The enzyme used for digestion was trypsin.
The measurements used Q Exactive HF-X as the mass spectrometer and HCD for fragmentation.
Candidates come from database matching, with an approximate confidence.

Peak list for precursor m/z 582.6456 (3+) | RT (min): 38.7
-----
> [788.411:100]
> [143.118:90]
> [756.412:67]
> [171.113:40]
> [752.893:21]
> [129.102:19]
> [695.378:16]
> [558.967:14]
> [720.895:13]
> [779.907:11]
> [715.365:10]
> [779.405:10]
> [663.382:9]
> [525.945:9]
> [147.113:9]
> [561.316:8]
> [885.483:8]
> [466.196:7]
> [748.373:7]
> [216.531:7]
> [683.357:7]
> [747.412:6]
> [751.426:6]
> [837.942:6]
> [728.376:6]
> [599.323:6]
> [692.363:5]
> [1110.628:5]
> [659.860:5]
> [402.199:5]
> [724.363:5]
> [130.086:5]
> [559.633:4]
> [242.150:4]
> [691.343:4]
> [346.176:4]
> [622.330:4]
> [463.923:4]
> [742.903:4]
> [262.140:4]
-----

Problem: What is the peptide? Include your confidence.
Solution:
#1 AVADAIRTSLGPKGM[+15.9949]DK, probability 0.99

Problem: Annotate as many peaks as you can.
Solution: 788.411 [y15(2+)], 143.118 [a2], 756.412 [y15-64(2+)], 171.113 [b2], 752.893 [y14(2+)], 129.102 [y1-18], 695.378 [y13(2+)], 558.967 [y16(3+)], 720.895 [y14-64(2+)], 779.907 [y15-18(2+) 13C], 779.405 [y15-18(2+)], 663.382 [y13-64(2+)], 525.945 [y15(3+)], 147.113 [y1], 561.316 [prec-64(3+)], 885.483 [b9], 466.196 [y4], 837.942 [y16(2+)], 659.860 [y12(2+)], 402.199 [y4-64], 130.086 [y1-17], 242.150 [b3], 691.343 [y6], 346.176 [y6(2+)], 742.903 [b15(2+)], 262.140 [y2]